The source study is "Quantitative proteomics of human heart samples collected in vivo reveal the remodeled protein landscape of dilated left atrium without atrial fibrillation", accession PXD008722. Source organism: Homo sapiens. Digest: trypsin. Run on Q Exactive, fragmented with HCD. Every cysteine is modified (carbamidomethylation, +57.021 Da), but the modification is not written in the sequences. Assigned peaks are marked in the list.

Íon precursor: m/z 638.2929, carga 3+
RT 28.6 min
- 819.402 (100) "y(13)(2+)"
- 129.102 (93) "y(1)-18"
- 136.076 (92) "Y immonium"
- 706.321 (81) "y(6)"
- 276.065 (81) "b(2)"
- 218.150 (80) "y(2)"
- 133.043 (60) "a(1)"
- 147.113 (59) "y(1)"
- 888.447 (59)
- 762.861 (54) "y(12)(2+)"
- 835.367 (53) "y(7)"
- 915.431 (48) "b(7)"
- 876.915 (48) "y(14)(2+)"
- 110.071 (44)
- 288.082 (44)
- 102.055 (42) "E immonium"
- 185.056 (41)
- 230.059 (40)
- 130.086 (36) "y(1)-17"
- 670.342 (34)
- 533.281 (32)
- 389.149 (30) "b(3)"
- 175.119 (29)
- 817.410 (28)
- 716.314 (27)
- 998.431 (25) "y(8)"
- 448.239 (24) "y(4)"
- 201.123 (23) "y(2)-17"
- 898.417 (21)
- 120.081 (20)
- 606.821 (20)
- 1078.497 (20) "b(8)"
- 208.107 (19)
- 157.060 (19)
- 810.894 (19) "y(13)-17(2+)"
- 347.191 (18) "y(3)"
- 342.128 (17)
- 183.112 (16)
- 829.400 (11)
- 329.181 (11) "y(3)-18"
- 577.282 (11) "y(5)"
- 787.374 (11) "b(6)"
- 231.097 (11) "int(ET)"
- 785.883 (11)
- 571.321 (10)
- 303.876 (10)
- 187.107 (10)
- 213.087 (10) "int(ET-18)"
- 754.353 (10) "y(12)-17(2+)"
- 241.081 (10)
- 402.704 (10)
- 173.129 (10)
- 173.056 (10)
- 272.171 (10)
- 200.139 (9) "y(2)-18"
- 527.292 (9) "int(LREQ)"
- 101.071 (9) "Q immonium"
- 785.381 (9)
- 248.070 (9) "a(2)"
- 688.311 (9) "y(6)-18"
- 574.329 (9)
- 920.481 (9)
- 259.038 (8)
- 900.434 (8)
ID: CDLLREQYEEETEAK - 99%
Mods: only the fixed ones
Molecular formula: C79H125N21O32S
Precursor mass error: +2.5 ppm
Bond coverage: 12 of 14
Neutral mass: 1911.857 Da
Order taken from the database: L4-E6